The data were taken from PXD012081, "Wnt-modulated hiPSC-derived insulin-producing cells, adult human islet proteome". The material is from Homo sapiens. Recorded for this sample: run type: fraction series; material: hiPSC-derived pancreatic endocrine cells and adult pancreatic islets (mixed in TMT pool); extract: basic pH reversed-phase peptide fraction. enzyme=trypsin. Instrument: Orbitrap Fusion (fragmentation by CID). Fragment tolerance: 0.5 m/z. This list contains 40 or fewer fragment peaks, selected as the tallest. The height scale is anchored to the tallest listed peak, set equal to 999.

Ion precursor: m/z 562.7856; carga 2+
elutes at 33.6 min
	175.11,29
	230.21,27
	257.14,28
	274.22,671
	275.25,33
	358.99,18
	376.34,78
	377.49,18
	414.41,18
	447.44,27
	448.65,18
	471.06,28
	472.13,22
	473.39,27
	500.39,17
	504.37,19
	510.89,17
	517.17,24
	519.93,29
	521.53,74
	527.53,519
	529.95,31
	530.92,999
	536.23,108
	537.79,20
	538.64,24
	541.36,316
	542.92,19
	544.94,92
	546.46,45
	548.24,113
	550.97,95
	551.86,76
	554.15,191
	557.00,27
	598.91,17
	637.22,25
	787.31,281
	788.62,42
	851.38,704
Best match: [TMT6plex]-M[Oxidation]MEVDVR [80%]; [TMT6plex]-MM[Oxidation]EVDVR [10%]
The doubt is over which residue is modified.
Measured neutral mass: 1123.557 Da
Peak assignments for the leading candidate:
175.11: y1
257.14: y2-NH3
274.22: y2
637.22: b3
851.38: b5